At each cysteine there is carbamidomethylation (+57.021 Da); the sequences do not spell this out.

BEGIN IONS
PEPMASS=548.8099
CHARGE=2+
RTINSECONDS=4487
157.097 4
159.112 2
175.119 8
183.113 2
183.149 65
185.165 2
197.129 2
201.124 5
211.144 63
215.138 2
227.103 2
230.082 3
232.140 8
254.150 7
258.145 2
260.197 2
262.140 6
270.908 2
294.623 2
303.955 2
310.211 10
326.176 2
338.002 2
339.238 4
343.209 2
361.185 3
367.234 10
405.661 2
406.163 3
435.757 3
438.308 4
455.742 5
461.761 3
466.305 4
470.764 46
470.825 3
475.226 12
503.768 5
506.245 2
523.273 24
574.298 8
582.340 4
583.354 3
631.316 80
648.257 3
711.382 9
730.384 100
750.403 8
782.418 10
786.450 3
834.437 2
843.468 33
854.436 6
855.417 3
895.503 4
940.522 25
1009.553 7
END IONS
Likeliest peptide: GVPLVGVNEGR
Confidence: 0.99
Other contenders: none found
Modified residues: none
Calculated monoisotopic mass: 1095.6037 Da
Share of listed intensity explained: 77%
Cleavages seen: 9 of 10
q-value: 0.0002
Protein: NAD kinase (nadK, O67055)
Protein positions: 73-83
Protein's organism: Aquifex aeolicus
Specificity: one end was not made by the enzyme
Order taken from the database: G1-V2
Identified fragments: y1+ = 175.119, y2+ = 232.140, y3+ = 361.185, y4+ = 475.226, y5+ = 574.298, y6+ = 631.316, y7+ = 730.384, y8+ = 843.468, y9+ = 940.522, y9++ = 470.764, b2+ = 157.097, b3+ = 254.150, b4+ = 367.234, b5+ = 466.305, y9-H2O++ = 461.761, a4+ = 339.238, a5+ = 438.308, int PL-CO = 183.149, int VP = 197.129, int PL = 211.144, int VPL = 310.211

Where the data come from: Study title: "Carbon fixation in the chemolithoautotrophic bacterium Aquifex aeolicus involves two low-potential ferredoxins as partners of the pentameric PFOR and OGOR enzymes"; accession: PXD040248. Sample origin: Aquifex aeolicus. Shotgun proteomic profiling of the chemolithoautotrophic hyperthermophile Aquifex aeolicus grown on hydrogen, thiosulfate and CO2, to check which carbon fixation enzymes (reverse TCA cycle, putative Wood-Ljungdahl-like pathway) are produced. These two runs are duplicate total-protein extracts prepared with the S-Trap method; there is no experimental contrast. Recorded for this sample: strain: VF5; material: cells; medium: SME mineral medium with thiosulfate under H2/CO2; time: late exponential phase; extract: total protein extract (5% SDS), S-Trap digestion. Protease for the digest: trypsin. Setup: Q Exactive, HCD.